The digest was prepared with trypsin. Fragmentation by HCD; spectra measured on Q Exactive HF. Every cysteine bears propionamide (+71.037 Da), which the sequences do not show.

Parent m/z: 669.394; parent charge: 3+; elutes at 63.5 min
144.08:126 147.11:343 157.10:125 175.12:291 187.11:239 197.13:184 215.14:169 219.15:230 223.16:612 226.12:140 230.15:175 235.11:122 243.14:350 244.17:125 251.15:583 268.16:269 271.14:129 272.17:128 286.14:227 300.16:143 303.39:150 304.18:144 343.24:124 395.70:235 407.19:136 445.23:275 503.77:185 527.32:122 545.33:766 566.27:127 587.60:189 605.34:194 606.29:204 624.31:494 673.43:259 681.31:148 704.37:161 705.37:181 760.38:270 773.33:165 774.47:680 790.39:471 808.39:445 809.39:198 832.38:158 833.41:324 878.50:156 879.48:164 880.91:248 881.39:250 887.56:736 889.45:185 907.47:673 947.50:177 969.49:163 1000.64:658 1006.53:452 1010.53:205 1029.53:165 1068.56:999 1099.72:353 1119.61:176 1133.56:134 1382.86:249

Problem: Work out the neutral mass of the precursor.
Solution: With 1.00728 as the proton mass, (m/z − 1.00728) × 3 = 2005.160 Da.

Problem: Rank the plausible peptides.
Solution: HLAGSASPSVVLITKPTTVK
Reliability: 0.99

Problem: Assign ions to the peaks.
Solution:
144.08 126 ?
147.11 343 y1
157.10 125 ?
175.12 291 ?
187.11 239 int SV
197.13 184 int IT-H2O
215.14 169 int IT
219.15 230 ?
223.16 612 a2
226.12 140 ?
230.15 175 int TK
235.11 122 ?
243.14 350 ?
244.17 125 ?
251.15 583 b2
268.16 269 ?
271.14 129 ?
272.17 128 ?
286.14 227 ?
300.16 143 int PTT
303.39 150 ?
304.18 144 b3-H2O
343.24 124 int ITK
395.70 235 b9-H2O 2+
407.19 136 ?
445.23 275 b10-H2O 2+
503.77 185 b11 2+
527.32 122 y5-H2O
545.33 766 y5
566.27 127 ?
587.60 189 ?
605.34 194 ?
606.29 204 b7-H2O
624.31 494 b7
673.43 259 y6
681.31 148 ?
704.37 161 ?
705.37 181 ?
760.38 270 ?
773.33 165 ?
774.47 680 y7
790.39 471 b9-H2O
808.39 445 b9
809.39 198 ?
832.38 158 ?
833.41 324 ?
878.50 156 ?
879.48 164 ?
880.91 248 ?
881.39 250 ?
887.56 736 y8
889.45 185 b10-H2O
907.47 673 b10
947.50 177 ?
969.49 163 ?
1000.64 658 y9
1006.53 452 b11
1010.53 205 ?
1029.53 165 ?
1068.56 999 ?
1099.72 353 y10
1119.61 176 b12
1133.56 134 ?
1382.86 249 y13

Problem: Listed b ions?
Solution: b2, b7, b9, b10, b11 and b12.

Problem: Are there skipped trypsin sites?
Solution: Zero.

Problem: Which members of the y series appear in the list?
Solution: y1, y5, y6, y7, y8, y9, y10 and y13.

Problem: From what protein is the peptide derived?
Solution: C2 domain-containing protein 2 (C2CD2, Q9Y426), residues 218 to 237.